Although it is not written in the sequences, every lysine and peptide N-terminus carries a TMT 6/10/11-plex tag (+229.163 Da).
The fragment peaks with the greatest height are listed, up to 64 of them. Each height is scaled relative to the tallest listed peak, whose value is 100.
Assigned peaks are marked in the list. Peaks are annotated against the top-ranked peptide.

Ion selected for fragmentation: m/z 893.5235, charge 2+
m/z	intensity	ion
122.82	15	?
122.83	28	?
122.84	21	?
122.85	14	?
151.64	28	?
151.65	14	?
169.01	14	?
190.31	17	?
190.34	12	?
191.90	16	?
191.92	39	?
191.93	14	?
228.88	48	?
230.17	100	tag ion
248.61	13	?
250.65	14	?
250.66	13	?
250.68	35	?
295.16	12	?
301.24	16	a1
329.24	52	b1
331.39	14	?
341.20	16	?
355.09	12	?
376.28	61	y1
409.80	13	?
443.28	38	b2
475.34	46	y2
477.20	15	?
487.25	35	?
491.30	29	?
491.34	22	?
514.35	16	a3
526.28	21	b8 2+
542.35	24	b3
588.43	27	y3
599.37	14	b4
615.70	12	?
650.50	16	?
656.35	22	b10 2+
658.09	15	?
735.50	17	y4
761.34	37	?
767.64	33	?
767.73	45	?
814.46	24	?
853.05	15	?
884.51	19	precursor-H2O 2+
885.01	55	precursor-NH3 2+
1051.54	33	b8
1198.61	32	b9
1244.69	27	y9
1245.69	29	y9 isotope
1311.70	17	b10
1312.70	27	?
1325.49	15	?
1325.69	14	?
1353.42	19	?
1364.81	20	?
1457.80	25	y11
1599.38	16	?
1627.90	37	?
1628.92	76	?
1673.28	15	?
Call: VNVGNNSHFIVK
How sure: 99%
Mods: only the fixed ones; Formula: C75[13C]8H134N20[15N]2O21; Calculated monoisotopic mass: 1785.0303 Da; Precursor mass error: +1.2 ppm; Share of listed intensity explained: 42%; Bond coverage: 8 of 11; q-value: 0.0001; Precursor neutral mass: 1785.032 Da; Stretches of unproven order: N5-H8

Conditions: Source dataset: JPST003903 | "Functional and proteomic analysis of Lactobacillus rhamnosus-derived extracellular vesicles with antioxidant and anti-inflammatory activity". organism=Lacticaseibacillus rhamnosus. Conditions of this sample: strain: BS-Pro-8 (KCTC 15876BP); material: bacterial vesicles (extracellular vesicles and cell-derived vesicles, pooled); method: TMT 6-plex, nano-LC C18, Orbitrap Exploris 480; tmt channels: extracellular vesicles and cell-derived vesicles. Enzymatic digestion was performed using trypsin. Tandem mass spectra were obtained by HCD.